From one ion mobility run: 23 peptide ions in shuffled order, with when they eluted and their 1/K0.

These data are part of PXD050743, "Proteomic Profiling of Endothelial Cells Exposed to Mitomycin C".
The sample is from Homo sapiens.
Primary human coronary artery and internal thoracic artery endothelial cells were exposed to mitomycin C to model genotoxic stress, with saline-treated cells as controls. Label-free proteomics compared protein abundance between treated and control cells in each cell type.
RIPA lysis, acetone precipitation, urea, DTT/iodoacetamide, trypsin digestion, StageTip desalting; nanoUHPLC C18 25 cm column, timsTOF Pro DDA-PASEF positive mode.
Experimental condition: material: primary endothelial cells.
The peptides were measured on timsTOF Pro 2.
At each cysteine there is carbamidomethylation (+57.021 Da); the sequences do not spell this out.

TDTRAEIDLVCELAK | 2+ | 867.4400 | 41.4 min | 1.111
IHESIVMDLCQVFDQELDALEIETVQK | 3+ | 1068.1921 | 63.9 min | 1.075
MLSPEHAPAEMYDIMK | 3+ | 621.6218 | 38.8 min | 0.843
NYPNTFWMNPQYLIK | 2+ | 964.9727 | 57.4 min | 1.136
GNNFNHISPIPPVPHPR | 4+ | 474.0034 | 27.8 min | 0.800
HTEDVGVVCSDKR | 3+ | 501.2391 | 7.8 min | 0.825
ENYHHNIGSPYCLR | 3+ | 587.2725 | 14.7 min | 0.842
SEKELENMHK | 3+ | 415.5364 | 6.8 min | 0.693
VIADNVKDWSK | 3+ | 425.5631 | 17.5 min | 0.760
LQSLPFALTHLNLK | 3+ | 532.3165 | 52.5 min | 0.865
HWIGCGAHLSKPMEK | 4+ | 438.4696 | 14.0 min | 0.751
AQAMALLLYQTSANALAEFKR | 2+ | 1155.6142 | 60.5 min | 1.342
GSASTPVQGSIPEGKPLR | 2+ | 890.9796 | 18.7 min | 1.108
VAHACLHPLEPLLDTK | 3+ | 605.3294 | 31.0 min | 0.905
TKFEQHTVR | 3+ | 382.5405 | 6.4 min | 0.707
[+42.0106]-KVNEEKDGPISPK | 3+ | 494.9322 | 7.2 min | 0.788
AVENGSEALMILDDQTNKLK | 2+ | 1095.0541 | 43.2 min | 1.308
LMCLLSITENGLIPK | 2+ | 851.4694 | 59.9 min | 1.158
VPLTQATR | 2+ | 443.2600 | 10.2 min | 0.791
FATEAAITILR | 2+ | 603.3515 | 41.9 min | 0.936
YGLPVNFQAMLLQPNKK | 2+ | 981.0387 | 54.4 min | 1.170
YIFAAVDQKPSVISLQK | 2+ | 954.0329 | 40.6 min | 1.195
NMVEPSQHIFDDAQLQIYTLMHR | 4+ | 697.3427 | 56.9 min | 0.950